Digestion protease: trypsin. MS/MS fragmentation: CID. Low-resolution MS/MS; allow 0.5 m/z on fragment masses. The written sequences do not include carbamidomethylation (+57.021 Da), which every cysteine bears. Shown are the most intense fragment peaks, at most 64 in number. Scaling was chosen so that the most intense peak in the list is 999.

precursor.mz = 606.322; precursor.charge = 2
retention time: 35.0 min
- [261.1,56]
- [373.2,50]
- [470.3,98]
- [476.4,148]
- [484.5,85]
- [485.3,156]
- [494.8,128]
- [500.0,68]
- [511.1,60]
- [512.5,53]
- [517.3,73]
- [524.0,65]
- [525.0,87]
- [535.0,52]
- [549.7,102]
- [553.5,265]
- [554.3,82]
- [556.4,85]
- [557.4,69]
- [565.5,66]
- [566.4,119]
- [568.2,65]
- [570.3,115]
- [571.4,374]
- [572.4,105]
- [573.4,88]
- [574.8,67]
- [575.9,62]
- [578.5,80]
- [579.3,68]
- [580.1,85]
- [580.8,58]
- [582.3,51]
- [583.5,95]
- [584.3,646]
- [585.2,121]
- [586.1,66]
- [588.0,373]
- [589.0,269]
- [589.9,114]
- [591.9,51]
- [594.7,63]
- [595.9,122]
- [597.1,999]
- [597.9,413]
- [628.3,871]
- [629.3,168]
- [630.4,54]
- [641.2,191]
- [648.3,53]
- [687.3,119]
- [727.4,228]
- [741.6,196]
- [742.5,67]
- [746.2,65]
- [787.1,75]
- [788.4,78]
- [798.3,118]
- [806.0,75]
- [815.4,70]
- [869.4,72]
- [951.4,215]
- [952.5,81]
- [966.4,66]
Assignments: 571.4 is y5 | 628.3 is y6 +G | 727.4 is y7 +V | 798.3 is y8 +A | 869.4 is y9 +A | 485.3 is b6 | 584.3 is b7 +V | 641.2 is b8 +G | 966.4 is b11 +PDL | 597.1 is p-H2O++ | 572.4 is y5 iso1 | 585.2 is b7 iso1 | 629.3 is y6 iso1
Interpretation: AAAEAAVGPDLAR
ID confidence: 0.99
Other candidates: none
Mods: none
Elemental formula: C51H86N16O18
Bond coverage: 6 of 12
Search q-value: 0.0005